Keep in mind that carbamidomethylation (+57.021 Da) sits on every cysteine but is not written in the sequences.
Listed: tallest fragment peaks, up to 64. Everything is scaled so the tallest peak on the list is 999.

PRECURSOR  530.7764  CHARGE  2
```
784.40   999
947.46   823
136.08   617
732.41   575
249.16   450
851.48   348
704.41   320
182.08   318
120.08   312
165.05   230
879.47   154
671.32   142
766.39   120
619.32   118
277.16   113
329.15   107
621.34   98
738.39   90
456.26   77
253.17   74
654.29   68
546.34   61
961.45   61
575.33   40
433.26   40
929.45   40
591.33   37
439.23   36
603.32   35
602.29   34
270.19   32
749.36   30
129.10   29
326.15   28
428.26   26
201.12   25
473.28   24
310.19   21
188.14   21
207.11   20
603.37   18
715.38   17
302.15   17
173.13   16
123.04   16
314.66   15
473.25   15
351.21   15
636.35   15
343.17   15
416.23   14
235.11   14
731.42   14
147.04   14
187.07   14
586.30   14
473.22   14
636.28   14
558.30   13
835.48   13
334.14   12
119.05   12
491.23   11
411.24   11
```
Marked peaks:
mz,ion
182.08,y1
329.15,y2
671.32,y5
784.40,y6
947.46,y7
277.16,b2
546.34,b4
603.37,b5
732.41,b6
879.47,b7
654.29,y5-NH3
766.39,y6-H2O
929.45,y7-H2O
715.38,b6-NH3
249.16,a2
704.41,a6
851.48,a7
187.07,internal-GE
270.19,internal-IR
334.14,internal-GEF
343.17,internal-RGE
433.26,internal-YIR
456.26,internal-IRGE
120.08,imm F
136.08,imm Y
Interpretation: IYIRGEFY 99%
Formula: C52H73N11O13
Precursor mass error: -0.6 ppm
Explained intensity: 81%
Bond coverage: 7 of 7
Taxon: Caenorhabditis elegans
Observed mass: 1059.538 Da
Order not fixed by the main ion series: none

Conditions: Taxonomy: Caenorhabditis elegans. Sample conditions: strain: syp-4::ha(ie29); gfp::cosa-1(meIs8); genotype: HA-tagged SYP-4, GFP-tagged COSA-1; material: meiotic nuclei from germline; time: young adult (48 hours after L1); medium: peptone-enriched nematode growth medium with E. coli OP50; treatment: bait: anti-HA antibody (SYP-4::HA); extract: anti-HA immunoprecipitation, in-gel digestion. For digestion, chymotrypsin was used.